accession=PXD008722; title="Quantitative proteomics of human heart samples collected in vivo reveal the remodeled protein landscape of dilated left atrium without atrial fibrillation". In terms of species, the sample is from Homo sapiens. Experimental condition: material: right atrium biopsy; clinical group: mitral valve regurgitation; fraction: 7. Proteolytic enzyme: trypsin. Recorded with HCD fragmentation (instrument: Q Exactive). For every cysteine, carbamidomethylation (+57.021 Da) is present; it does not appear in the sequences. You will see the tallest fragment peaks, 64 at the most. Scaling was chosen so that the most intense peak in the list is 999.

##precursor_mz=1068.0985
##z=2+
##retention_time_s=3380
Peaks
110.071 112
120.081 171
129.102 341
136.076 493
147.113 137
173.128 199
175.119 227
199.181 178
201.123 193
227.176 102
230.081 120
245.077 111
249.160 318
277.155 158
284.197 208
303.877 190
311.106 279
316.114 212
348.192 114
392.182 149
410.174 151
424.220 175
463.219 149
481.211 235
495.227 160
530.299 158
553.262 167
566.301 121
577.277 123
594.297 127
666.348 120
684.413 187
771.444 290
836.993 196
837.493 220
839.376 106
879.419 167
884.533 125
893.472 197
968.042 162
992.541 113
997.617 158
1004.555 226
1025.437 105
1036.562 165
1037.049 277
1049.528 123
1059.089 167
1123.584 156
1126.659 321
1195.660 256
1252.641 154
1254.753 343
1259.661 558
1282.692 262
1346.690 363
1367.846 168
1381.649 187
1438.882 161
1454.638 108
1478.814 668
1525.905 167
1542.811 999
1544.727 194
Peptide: SIFDFSALKELLSGPNRLK (firm, 99%)
Error: +1.8 ppm; Explained intensity: 30%; Cleavages seen: 13 of 18; Organism: Homo sapiens; Measured neutral mass: 2134.182 Da; Order not fixed by the main ion series: S1-I2, G14-L18
Assigned peaks: immonium F at 120.081, y1-H2O+ at 129.102, y1+ at 147.113, a2+ at 173.128, b2+ at 201.123, b3+ at 348.192, internal FDF at 410.174, b4+ at 463.219, y6+ at 684.413, y7+ at 771.444, y15++ at 836.993, y15++ iso1 at 837.493, y8+ at 884.533, y17++ at 968.042, y9+ at 997.617, prec-H2O++ at 1059.089, y10+ at 1126.659, y11+ at 1254.753, y12+ at 1367.846, y13+ at 1438.882, y14+ at 1525.905
Apparently also in the isolation window: VAIYM[+15.9949]PVSPLAVAAM[+15.9949]LACAR, charge 2, m/z 1068.56; its peaks: y1+ at 175.119, b3+ at 284.197, b5+ at 594.297, y8+ at 879.419, y10+ at 1049.528, y12+ at 1259.661, y13+ at 1346.690, y15+ at 1542.811